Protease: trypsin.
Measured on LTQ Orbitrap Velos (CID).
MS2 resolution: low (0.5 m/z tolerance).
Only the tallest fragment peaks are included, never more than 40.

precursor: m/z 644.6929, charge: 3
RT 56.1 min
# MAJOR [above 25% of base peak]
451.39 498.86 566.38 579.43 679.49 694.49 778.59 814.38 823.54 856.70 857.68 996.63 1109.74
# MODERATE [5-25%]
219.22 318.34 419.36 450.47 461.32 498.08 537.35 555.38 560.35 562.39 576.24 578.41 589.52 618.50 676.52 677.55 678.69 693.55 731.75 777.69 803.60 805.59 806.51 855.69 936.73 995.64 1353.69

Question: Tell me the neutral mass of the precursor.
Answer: A neutral mass of 1931.057 Da follows from (m/z − 1.00728) × 3.

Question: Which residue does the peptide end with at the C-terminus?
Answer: Lysine (K)

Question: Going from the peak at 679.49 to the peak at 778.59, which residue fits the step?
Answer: The gap amounts to 99.10; the matching residue is valine (V) at residue mass 99.07.

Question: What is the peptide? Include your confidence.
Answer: (+304.21)-NFIVW(+31.99)LEDQK(+304.21) [0.90]

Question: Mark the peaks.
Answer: 451.39 is y1+; 694.49 is y3+; 778.59 is b4+; 996.63 is b5+; 679.49 is b3+; 823.54 is y4+; 566.38 is b2+; 498.86 is b5++; 579.43 is y2+; 1109.74 is b6+; 562.39 is y2-NH3+; 805.59 is y4-H2O+; 555.38 is b6++; 677.55 is b8++; 419.36 is b1+; 936.73 is y5+; 1353.69 is b8+; 618.50 is y7-H2O++; 676.52 is y3-H2O+

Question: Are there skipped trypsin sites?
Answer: Zero missed sites.

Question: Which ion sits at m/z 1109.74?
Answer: mz=1109.74; ion=b6+; description=the first 6 residues (NFIVWL), charge 1+

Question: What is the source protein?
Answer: RNA transcription, translation and transport factor protein (Rtraf, Q6QI16, Rattus norvegicus), residues 61 to 70; it is shared, with other genes numbering 1.